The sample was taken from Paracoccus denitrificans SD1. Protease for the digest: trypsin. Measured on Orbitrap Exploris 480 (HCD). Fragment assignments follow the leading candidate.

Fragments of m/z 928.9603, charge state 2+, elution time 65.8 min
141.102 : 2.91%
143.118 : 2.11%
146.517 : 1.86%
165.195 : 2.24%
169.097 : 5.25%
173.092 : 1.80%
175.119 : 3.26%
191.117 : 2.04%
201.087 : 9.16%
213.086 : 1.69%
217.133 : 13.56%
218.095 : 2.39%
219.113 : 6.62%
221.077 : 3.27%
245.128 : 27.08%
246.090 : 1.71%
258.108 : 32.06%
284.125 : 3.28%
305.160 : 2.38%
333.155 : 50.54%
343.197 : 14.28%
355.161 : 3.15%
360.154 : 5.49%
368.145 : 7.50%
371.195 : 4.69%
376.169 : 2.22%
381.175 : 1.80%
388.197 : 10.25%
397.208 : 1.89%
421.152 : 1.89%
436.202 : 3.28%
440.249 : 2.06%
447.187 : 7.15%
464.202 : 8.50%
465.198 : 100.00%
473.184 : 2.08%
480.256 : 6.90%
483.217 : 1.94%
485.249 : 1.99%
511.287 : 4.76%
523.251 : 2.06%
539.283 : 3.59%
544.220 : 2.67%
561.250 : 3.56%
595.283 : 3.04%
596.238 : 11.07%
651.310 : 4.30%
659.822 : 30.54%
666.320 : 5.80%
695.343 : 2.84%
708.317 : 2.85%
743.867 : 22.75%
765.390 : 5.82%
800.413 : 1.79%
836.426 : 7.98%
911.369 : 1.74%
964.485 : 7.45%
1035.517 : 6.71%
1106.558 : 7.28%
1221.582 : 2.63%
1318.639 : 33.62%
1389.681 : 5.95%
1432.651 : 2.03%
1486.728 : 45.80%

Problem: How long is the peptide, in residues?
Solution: Its length is 19 residues.

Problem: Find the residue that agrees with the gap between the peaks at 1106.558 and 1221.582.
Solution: With a residue mass of 115.027, aspartate (D) matches the gap of 115.024.

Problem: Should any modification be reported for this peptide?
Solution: Modifications to report: none.

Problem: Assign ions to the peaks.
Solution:
- y1, 175.119
- y4, 480.256
- y5, 595.283
- y6, 666.320
- y7, 765.390
- y8, 836.426
- y9, 964.485
- y10, 1035.517
- y11, 1106.558
- y12, 1221.582
- y13, 1318.639
- y13++, 659.822
- y14, 1389.681
- y14++, 695.343
- y15, 1486.728
- y15++, 743.867
- y16++, 800.413
- b2, 201.087
- b3, 258.108
- b4, 371.195
- b6, 539.283
- y13-NH3++, 651.310
- a2, 173.092
- a4, 343.197
- a6, 511.287
- int(PA-CO), 141.102
- int(PA), 169.097
- int(PD), 213.086
- int(APD), 284.125
- int(APDA), 355.161
- int(PAPD), 381.175
- int(EGLP), 397.208
- int(PDAAQ), 483.217
- int(PAPDAA), 523.251

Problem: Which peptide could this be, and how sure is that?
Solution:
1) AEGLPAPDAAQAVADAYAR (prob. 99%)

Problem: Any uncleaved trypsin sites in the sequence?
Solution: No.

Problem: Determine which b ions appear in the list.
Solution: b2, b3, b4 and b6.

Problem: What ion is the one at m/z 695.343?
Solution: At m/z 695.343 the ion is y14++, which denotes the last 14 residues (APDAAQAVADAYAR), charge 2+.